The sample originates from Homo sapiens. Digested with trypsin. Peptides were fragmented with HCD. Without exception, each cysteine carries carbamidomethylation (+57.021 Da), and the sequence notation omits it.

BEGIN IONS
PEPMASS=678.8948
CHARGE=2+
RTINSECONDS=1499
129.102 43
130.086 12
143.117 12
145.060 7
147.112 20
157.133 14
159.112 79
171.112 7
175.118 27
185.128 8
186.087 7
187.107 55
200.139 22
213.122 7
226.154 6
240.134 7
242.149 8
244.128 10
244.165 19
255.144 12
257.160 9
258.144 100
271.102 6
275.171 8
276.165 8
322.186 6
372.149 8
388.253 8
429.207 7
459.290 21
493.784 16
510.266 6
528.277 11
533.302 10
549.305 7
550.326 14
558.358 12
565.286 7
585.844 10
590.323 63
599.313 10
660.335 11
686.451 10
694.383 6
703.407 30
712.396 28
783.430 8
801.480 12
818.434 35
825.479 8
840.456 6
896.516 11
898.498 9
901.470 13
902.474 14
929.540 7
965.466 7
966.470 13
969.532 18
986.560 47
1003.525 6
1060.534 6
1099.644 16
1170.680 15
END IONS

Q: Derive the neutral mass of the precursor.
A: The neutral mass is 1355.775 Da, from (m/z − 1.00728) × 2.

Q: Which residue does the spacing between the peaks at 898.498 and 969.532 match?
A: Gap of 71.034 observed, consistent with residue mass 71.037 for alanine (A).

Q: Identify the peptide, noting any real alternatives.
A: SVALGQDKVALQK
Confidence: 0.99

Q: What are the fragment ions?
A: 129.102 y1-H2O, 130.086 y1-NH3, 143.117 int(VA-CO), 147.112 y1, 157.133 int(AL-CO), 159.112 a2, 171.112 int(VA), 185.128 int(AL), 186.087 int(GQ), 187.107 b2, 240.134 b3-H2O, 242.149 int(LQ), 244.128 int(DK), 257.160 y2-H2O, 258.144 b3, 275.171 y2, 388.253 y3, 429.207 int(GQDK), 459.290 y4, 493.784 y9++, 533.302 b11-NH3++, 550.326 y10++, 558.358 y5, 585.844 y11++, 686.451 y6, 801.480 y7, 898.498 b9, 929.540 y8, 969.532 b10, 986.560 y9, 1099.644 y10, 1170.680 y11

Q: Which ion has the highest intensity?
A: m/z 258.144 is identified as b3, representing the first 3 residues (SVA), charge 1+.

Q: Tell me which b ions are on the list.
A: b2, b3, b9 and b10.

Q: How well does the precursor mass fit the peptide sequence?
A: Calc. m/z 678.8959, error -1.6 ppm.

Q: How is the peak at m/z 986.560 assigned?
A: For m/z 986.560, the assignment is y9: the last 9 residues (GQDKVALQK), charge 1+.